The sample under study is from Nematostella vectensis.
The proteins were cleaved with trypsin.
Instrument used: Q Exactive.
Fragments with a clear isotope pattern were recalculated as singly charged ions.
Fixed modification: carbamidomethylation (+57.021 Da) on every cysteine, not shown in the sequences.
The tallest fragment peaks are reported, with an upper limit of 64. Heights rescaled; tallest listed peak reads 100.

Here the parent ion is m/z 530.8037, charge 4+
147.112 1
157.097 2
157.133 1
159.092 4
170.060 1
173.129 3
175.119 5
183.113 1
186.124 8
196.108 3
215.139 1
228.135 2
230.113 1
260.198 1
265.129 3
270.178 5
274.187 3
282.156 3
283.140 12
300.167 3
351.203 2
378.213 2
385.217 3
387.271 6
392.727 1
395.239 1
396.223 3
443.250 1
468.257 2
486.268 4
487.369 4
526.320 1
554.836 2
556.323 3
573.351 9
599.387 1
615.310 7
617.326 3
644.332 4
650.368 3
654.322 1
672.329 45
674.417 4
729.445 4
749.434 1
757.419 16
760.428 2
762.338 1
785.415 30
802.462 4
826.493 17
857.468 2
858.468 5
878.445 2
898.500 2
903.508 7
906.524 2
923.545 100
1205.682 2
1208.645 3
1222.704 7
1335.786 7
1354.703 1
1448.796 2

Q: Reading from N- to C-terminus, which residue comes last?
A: Arginine, written R.

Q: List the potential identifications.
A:
1. RVETEGILNGKPPGVWLVR (prob. 0.99)

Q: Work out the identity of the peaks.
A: 175.119 is y1, 274.187 is y2, 387.271 is y3, 573.351 is y4, 729.445 is y6, 826.493 is y7, 923.545 is y8, 526.320 is y9^2, 554.836 is y10^2, 1222.704 is y11, 1335.786 is y12, 385.217 is b3, 486.268 is b4, 615.310 is b5, 672.329 is b6, 785.415 is b7, 898.500 is b8, 1448.796 is b14, 556.323 is y4-NH3, 906.524 is y8-NH3, 1205.682 is y11-NH3, 468.257 is b4-H2O, 654.322 is b6-H2O, 858.468 is b16-H2O^2, 644.332 is a6, 757.419 is a7, 157.097 is GV internal, 186.124 is GK internal, 228.135 is LN internal, 300.167 is NGK internal, 351.203 is PPGV internal, 650.368 is PPGVWL internal, 159.092 is W immonium